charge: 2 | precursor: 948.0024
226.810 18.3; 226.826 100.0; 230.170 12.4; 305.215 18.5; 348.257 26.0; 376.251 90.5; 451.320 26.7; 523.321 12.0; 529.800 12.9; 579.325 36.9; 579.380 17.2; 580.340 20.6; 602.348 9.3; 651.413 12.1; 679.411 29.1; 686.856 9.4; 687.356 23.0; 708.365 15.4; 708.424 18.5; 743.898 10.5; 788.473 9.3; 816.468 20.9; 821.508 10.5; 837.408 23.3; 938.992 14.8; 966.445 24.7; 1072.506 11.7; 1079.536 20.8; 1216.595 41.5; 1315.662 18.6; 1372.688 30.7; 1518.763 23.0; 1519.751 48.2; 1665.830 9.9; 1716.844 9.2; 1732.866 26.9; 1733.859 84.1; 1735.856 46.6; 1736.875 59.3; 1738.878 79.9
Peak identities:
cleaved tag: 305.22
a1: 348.26
b1: 376.25
b2: 523.32
b7²⁺: 529.80
y5: 579.33
b3: 580.34
a4: 651.41
b4: 679.41
b10²⁺: 687.36
y6: 708.37
b11²⁺: 743.90
a5: 788.47
b5: 816.47
y7: 837.41
parent-H2O²⁺: 938.99
y8: 966.45
y9: 1079.54
y10: 1216.60
y11: 1315.66
y12: 1372.69
y13: 1519.75
Interpretation: [TMTpro]-AFGVHIEEEGLAYR - near certain
Molecular formula: C80[13C]7H132N20[15N]2O25
Theoretical neutral mass: 1893.9910 Da
Intensity explained: 49%
Bond coverage: 11 of 13
Precursor neutral mass: 1893.990 Da
Residues whose order the peaks leave open: A12-R14

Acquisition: Sample species: Bdellovibrio bacteriovorus HD100. Recorded for this sample: strain: HD100 and K-12 MG1655; material: cell pellet; genotype: wild type; medium: Ca/HEPES buffer. Cleaved with trypsin. Recorded on Orbitrap Fusion Lumos.